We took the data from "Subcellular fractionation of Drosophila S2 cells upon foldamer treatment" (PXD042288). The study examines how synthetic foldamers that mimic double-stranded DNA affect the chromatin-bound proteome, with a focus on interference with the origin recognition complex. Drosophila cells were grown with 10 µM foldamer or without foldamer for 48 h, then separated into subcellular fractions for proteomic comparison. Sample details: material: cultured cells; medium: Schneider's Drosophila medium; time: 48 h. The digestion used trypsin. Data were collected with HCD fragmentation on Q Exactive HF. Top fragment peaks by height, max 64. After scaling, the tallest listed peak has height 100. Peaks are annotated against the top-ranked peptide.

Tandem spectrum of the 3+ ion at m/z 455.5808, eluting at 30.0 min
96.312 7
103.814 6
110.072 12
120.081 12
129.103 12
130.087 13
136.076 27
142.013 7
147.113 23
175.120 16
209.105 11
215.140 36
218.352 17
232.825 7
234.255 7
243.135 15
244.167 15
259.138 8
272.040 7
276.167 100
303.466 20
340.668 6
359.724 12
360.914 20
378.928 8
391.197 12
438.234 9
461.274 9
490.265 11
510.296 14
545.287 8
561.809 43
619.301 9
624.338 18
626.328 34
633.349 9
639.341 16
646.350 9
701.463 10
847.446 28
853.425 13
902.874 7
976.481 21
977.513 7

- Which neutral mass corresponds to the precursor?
  1363.721 Da, the result of (m/z minus 1.00728) times 3.

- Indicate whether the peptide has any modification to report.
  No reportable modification.

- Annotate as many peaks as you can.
    175.120 y1 +R
  276.167 y2 +T
  391.197 y3 +D
  490.265 y4 +V
  619.301 y5 +E
  853.425 y7 +PH
  561.809 y9 2+ +LR
  626.328 y10 2+ +E
  243.135 b2 +LE
  438.234 b7 2+
  545.287 b9 2+ +VD
  259.138 y2-NH3
  215.140 a2
  110.072 imm H

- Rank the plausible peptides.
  {"LELRPHEVDTR": "confident, 99%"}

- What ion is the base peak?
  m/z 276.167 represents y2, namely the last 2 residues (TR), charge 1+.

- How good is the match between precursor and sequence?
  Theoretical m/z 455.5809; mass error -0.2 ppm.

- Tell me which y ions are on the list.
  y1, y2, y3, y4, y5, y7, y9 and y10.